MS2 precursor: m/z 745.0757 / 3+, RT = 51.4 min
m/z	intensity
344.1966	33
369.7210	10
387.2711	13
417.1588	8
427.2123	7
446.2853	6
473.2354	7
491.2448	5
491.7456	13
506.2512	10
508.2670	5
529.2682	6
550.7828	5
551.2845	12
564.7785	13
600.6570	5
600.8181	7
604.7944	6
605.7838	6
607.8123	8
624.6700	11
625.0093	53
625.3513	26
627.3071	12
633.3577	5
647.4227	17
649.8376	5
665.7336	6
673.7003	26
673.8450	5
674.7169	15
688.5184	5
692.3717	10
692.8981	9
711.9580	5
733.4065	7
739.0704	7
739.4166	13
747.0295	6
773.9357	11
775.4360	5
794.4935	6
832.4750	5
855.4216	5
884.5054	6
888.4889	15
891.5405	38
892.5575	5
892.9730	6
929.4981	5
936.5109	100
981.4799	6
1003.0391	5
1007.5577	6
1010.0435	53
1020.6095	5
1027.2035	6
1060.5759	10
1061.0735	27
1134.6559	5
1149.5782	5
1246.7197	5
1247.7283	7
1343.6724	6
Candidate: LTFPLDYHLNQPFIFVLR
Reliability: 0.99
Molecular formula: C110H161N25O25
Precursor neutral mass: 2232.205 Da
Assignments: y15++ 936.5109, y16++ 1010.0435, y7 891.5405, b3-H2O 344.1966, y16+++ 673.7003, y5 647.4227, y3 387.2711, y12++ 773.9357, y17++ 1060.5759, b10++ 607.8123, parent-H2O+++ 739.0704, int(FPLD) 473.2354, y6 794.4935, y10 1246.7197, b9++ 550.7828

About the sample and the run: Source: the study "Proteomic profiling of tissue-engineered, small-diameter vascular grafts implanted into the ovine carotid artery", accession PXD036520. The analysed material came from Ovis aries. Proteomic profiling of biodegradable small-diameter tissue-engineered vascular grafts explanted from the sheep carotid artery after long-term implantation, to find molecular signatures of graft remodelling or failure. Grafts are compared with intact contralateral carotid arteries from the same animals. For digestion, trypsin was used. Acquisition was done on timsTOF Pro.